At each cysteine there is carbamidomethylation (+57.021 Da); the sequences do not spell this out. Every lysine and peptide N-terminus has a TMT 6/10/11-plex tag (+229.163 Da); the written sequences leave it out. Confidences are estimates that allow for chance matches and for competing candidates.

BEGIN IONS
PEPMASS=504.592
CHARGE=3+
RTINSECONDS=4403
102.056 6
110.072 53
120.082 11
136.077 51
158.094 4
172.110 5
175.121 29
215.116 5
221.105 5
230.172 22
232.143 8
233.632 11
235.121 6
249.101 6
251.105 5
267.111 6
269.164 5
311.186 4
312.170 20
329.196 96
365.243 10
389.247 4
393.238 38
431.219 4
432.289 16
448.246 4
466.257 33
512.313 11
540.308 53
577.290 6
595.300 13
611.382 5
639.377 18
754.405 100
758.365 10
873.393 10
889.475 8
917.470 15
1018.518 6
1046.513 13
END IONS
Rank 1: YFVDYEHPGR
Estimated confidence: high, 99%
PTMs: only the fixed ones
Chemical formula: C68[13C]4H99N16[15N]O19
Calculated mass: 1510.7408 Da
Bonds covered: 9 of 9
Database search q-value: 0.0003
From protein: HAD-superfamily hydrolase, subfamily IA, variant 1 (Dhaf_1082, B8FZR8)
Measured neutral mass: 1510.754 Da
Fragment annotation:
m/z 754.405: b4
m/z 329.196: y3
m/z 110.072: immonium H
m/z 540.308: b2
m/z 136.077: immonium Y
m/z 393.238: b1
m/z 466.257: y4
m/z 175.121: y1
m/z 230.172: whole tag
m/z 312.170: y3-NH3
m/z 639.377: b3
m/z 917.470: b5
m/z 595.300: y5
m/z 1046.513: b6
m/z 233.632: y4^2
m/z 512.313: a2
m/z 120.082: immonium F
m/z 758.365: y6
m/z 873.393: y7
m/z 365.243: a1
m/z 232.143: y2
m/z 889.475: a5
m/z 102.056: immonium E
m/z 235.121: internal-HP
m/z 1018.518: a6
m/z 249.101: internal-EH-H2O
m/z 577.290: y5-H2O
m/z 267.111: internal-EH
m/z 611.382: a3
m/z 215.116: y2-NH3
m/z 448.246: y4-H2O
m/z 158.094: y1-NH3
m/z 311.186: y3-H2O

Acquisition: Origin (species): Desulfitobacterium hafniense DCB-2. Recorded for this sample: strain: DCB-2; material: cells; extract: OFF-Gel peptide fraction; fraction: 05. Enzyme used for proteolysis: trypsin. Instrument: Orbitrap Fusion Lumos, HCD.